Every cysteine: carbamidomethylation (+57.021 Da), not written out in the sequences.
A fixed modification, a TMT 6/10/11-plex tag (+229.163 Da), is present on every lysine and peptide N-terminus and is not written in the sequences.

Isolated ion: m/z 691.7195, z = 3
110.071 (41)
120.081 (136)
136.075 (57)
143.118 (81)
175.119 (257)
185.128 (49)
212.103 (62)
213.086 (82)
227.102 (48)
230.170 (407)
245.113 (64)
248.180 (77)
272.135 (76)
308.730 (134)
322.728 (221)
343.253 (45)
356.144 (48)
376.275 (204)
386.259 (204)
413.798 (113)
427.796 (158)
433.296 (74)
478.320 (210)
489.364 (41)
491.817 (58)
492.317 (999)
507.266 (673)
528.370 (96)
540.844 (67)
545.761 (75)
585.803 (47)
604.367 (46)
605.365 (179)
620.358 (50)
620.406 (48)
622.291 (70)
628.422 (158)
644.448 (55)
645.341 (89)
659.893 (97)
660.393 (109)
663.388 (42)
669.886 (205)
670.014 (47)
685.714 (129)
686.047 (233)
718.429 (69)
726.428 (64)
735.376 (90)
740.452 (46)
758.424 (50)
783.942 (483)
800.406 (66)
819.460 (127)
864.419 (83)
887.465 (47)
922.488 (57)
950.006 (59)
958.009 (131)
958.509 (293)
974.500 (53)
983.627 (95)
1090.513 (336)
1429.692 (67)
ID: GKPLEPEELDAFNR 99%
PTMs: only the fixed ones | Chemical formula: C87[13C]8H151N21[15N]2O28 | Calculated mass: 2072.1308 Da | Explained intensity: 63% | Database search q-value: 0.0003 | Observed mass: 2072.137 Da | Order not fixed by the main ion series: G1-K2, P3-L4, F12-N13
Ions assigned:
m/z 175.119: y1 +R
m/z 507.266: y4 +AFN
m/z 622.291: y5 +D
m/z 735.376: y6 +L
m/z 864.419: y7 +E
m/z 1090.513: y9 +PE
m/z 545.761: y9++
m/z 1429.692: y12 +PLE
m/z 644.448: b2 +GK
m/z 322.728: b2++
m/z 427.796: b4++ +PL
m/z 983.627: b5 +E
m/z 492.317: b5++
m/z 540.844: b6++ +P
m/z 605.365: b7++ +E
m/z 669.886: b8++ +E
m/z 726.428: b9++ +L
m/z 783.942: b10++ +D
m/z 819.460: b11++ +A
m/z 950.006: b13++ +FN
m/z 272.135: y2-NH3
m/z 685.714: prec-H2O+++
m/z 686.047: prec-NH3+++
m/z 227.102: int(EP)
m/z 356.144: int(EPE)
m/z 120.081: F immonium
m/z 230.170: intact tag

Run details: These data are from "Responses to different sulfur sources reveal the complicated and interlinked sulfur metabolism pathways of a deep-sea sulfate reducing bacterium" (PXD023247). This one is from Oceanidesulfovibrio marinus. Experimental condition: run type: fraction series; strain: CS1; material: cells. Digest: trypsin. Instrument: Q Exactive Plus; fragmentation: HCD.